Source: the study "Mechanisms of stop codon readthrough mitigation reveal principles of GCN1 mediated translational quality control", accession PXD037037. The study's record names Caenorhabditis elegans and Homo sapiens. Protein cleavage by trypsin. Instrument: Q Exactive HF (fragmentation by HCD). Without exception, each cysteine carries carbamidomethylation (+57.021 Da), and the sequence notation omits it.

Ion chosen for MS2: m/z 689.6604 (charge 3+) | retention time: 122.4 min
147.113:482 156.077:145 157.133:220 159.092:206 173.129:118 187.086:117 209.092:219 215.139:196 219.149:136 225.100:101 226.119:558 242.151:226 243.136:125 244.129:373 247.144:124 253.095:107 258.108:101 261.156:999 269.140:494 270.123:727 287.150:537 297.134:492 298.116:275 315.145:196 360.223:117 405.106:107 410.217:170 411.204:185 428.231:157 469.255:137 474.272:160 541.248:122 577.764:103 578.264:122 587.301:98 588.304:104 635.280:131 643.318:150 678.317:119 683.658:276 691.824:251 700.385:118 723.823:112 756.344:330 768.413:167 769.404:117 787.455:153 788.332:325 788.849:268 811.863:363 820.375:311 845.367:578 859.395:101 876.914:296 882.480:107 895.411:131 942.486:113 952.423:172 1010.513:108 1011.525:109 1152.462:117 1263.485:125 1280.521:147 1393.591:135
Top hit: QWLQEIDRYACEN(+0.98)VNK
How sure: 75%
Observed mass: 2065.959 Da
Explained peaks: 261.156 y2 | 845.367 b13-H2O²⁺ | 287.150 a2 | 297.134 b2-H2O | 147.113 y1 | 244.129 y2-NH3 | 811.863 y13-NH3²⁺ | 756.344 y12²⁺ | 820.375 y13²⁺ | 876.914 y14²⁺ | 683.658 p-H2O³⁺ | 298.116 b2-NH3 | 691.824 y11²⁺ | 242.151 internal LQ | 159.092 imm. W | 215.139 internal EI-CO | 315.145 b2 | 411.204 b3-NH3 | 952.423 b15-NH3²⁺ | 410.217 b3-H2O | 428.231 b3 | 643.318 b10-H2O²⁺ | 635.280 y10²⁺ | 243.136 internal EI | 578.264 y9²⁺ 13C | 360.223 y3 | 723.823 b11-NH3²⁺ | 405.106 internal CEN(+0.98) | 577.764 y9²⁺ | 258.108 internal QE